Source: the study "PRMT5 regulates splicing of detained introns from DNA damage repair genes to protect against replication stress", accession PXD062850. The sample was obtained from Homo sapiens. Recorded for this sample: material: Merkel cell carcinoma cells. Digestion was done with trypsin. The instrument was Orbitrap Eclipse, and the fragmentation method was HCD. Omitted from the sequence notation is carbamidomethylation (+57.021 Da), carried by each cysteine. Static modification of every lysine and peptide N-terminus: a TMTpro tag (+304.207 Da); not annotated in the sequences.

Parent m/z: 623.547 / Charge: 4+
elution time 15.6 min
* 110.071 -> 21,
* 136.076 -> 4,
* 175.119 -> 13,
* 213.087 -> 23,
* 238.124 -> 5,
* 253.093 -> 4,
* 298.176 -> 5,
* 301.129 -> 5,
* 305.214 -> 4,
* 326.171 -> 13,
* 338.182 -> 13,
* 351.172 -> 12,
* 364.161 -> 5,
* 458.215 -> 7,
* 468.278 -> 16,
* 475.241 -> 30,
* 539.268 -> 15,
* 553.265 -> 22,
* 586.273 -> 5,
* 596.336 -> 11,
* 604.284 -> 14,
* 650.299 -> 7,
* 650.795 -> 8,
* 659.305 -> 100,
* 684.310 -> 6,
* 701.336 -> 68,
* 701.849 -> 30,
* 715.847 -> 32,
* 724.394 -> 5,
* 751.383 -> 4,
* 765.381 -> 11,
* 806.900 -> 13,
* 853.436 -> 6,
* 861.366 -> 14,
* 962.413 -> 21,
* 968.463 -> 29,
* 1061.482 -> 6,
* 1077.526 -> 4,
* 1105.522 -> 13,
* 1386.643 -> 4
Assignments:
175.119: y1+ +R
338.182: y2+ +Y
475.241: y3+ +H
238.124: y3++
604.284: y4+ +E
701.336: y5+ +P
351.172: y5++
861.366: y6+ +C
962.413: y7+ +T
1061.482: y8+ +V
1386.643: y11+ +PDI
468.278: b1+ +Y
596.336: b2+ +Q
724.394: b3+ +Q
853.436: b4+ +E
968.463: b5+ +D
1105.522: b6+ +H
553.265: b6++
659.305: b8++ +PD
715.847: b9++ +I
765.381: b10++ +V
458.215: y3-NH3+
586.273: y4-H2O+
684.310: y5-NH3+
650.299: b8-H2O++
650.795: b8-NH3++
806.900: b11-H2O++
1077.526: a6+
213.087: internal PD
253.093: internal DH
301.129: internal HY
326.171: internal PDI
364.161: internal PEH
110.071: Imm-H
136.076: Imm-Y
305.214: whole tag
Best candidate: YQQEDHPDIVTCPEHYR [confident, 99%]
Modified residues: only the fixed ones; Calculated mass: 2490.1559 Da; Bond coverage: 15 of 16; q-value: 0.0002; Order taken from the database: P7-D8